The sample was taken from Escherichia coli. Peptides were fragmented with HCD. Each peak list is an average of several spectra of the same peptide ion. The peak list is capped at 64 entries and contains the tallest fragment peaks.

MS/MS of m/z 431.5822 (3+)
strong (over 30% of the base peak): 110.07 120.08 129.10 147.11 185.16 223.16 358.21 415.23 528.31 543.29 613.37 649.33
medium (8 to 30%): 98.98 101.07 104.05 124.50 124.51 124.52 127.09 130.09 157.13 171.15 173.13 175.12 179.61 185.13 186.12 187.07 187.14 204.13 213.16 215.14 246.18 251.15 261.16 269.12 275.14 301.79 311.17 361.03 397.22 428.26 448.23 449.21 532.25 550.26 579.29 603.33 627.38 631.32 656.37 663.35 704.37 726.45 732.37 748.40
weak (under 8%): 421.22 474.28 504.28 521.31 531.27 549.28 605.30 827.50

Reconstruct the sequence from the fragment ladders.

Neutral mass 1291.725 Da (precursor m/z 431.5822, 3+).

y ladder, starting at 19.018 for water plus a proton, read from the C-terminus:
y1 147.11: +128.09 = K
y2 204.13: +57.02 = G
y3 261.16: +57.03 = G
y4 358.21: +97.05 = P
y5 415.23: +57.02 = G
y6 528.31: +113.08 = L/I
y7 627.38: +99.07 = V
y8 726.45: +99.07 = V
y9 827.50: +101.05 = T
Subtract the last y ion from the whole peptide (MH+): 465.23 = an unresolved gap

Combined: <465.23>TVVLGPGGK. These steps give only the mass of each gap. Leu and Ile weigh the same, so both are written L.

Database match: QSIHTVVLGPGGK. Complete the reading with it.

The gap of 465.23 is QSIH, calculated 465.234.
The peptide's calculated mass is 1291.725 Da.

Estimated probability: 0.99
Matched peaks: a1 = 101.07, H immonium = 110.07, y1-H2O = 129.10, y1-NH3 = 130.09, y1 = 147.11, y4^2+ = 179.61, VL-CO internal = 185.16, y2-H2O = 186.12, y2 = 204.13, VL internal = 213.16, IH-CO internal = 223.16, IH internal = 251.15, y3 = 261.16, GPGG internal = 269.12, b5-H2O^2+ = 275.14, b3-H2O = 311.17, y4 = 358.21, y5 = 415.23, b4-H2O = 448.23, b4-NH3 = 449.21, y6 = 528.31, b5-H2O = 549.28, b5-NH3 = 550.26, y7 = 627.38, b6-NH3 = 649.33, y8 = 726.45, b7-NH3 = 748.40, y9 = 827.50